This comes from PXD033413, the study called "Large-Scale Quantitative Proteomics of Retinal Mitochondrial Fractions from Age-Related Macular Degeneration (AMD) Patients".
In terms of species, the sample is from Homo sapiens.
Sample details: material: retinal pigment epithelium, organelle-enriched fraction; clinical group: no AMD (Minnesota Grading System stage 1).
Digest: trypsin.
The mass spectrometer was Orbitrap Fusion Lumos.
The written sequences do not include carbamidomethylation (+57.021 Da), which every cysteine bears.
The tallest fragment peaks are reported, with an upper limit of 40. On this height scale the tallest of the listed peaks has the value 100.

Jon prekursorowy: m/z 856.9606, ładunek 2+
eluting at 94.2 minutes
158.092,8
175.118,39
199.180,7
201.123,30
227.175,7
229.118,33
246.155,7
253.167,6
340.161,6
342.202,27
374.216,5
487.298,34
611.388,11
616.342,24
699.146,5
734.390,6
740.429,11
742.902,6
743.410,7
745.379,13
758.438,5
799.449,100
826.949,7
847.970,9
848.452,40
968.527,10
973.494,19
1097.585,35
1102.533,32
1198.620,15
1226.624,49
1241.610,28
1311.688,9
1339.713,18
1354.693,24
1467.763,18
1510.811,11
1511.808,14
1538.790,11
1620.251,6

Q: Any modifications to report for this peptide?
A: No modification to report.

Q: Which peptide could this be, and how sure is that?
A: DIILREDLEELQAR
Reliability: 0.99

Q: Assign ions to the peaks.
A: 799.45 y13++; 1226.62 b10; 848.45 prec-NH3++; 175.12 y1; 1097.59 b9; 487.30 y4; 229.12 b2; 1102.53 y9; 201.12 a2; 1241.61 y10-NH3; 342.20 b3; 1354.69 y11-NH3; 616.34 y5; 973.49 y8; 1467.76 b12; 1339.71 b11; 1511.81 a13 13C; 745.38 y6; 1510.81 a13; 1538.79 b13; 611.39 b5; 740.43 b6; 968.53 b8; 847.97 prec-H2O++; 158.09 y1-NH3; 199.18 int(II-CO); 227.18 int(II); 743.41 y12++ 13C; 246.16 y2; 742.90 y12++; 734.39 b12++; 374.22 y3